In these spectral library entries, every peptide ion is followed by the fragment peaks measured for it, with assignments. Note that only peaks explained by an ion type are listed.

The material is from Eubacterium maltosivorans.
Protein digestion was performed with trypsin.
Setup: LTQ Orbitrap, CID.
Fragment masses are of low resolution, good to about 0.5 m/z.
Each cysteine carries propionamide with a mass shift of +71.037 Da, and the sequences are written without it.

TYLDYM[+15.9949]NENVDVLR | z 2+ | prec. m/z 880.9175
748.82 : 100 = y12++
1383.58 : 77 = y11
1105.64 : 59 = y9
958.51 : 58 = y8
871.98 : 42 = precursor-H2O++
844.57 : 41 = y7
1268.73 : 35 = y10
1259.45 : 32 = b10
698.47 : 29 = y6-NH3
830.42 : 25 = y13++
1160.57 : 21 = b9
634.92 : 21 = y10++
656.37 : 20 = b5
1473.46 : 20 = b12
1242.48 : 18 = b10-NH3
Confidence: very high, 99%

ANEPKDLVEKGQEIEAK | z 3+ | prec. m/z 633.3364
841.24 : 100 = b15++
774.41 : 71 = y7
792.44 : 53 = y14++
565.87 : 47 = y10++
867.37 : 38 = b8
720.24 : 35 = b13++
655.49 : 30 = b12++ or b6
996.75 : 30 = b9
622.32 : 26 = y11++
218.21 : 20 = y2
775.50 : 16 = y7 13C
776.87 : 10 = b14++
997.68 : 10 = b9 13C
297.13 : 9 = b3-H2O
914.14 : 9 = y16++
868.35 : 9 = b8 13C
562.91 : 8 = b10++
Confidence: very high, 99%